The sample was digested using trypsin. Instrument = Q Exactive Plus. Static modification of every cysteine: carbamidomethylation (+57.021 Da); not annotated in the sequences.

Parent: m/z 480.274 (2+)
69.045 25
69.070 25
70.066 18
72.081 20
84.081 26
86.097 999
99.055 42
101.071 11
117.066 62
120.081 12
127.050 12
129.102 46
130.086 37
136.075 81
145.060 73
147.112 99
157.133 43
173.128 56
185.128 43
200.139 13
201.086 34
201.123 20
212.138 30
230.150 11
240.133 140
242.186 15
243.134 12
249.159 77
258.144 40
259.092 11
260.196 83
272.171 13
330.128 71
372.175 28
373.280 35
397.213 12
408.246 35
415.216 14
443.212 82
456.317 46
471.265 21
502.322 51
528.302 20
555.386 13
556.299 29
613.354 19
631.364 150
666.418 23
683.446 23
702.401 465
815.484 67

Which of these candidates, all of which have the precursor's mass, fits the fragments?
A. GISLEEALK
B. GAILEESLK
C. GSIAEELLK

C, GSIAEELLK. Count the b and y ions that match: 4 for A, 2 for B and 10 for C.

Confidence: 0.99
Fragment ions:
- 84.08: immonium K-NH3
- 86.10: immonium L/I
- 117.07: a2
- 127.05: b2-H2O
- 129.10: y1-H2O
- 130.09: y1-NH3
- 145.06: b2
- 147.11: y1
- 157.13: IA-CO internal
- 173.13: SI-CO internal
- 185.13: IA internal
- 201.09: AE internal
- 201.12: SI internal
- 230.15: a3
- 240.13: b3-H2O
- 242.19: y2-H2O
- 243.13: EL internal
- 258.14: b3
- 259.09: EE internal
- 260.20: y2
- 330.13: AEE internal
- 372.18: EEL internal
- 373.28: y3
- 408.25: y7^2
- 443.21: IAEE internal
- 471.27: precursor-H2O^2
- 502.32: y4
- 613.35: y5-H2O
- 631.36: y5
- 702.40: y6
- 815.48: y7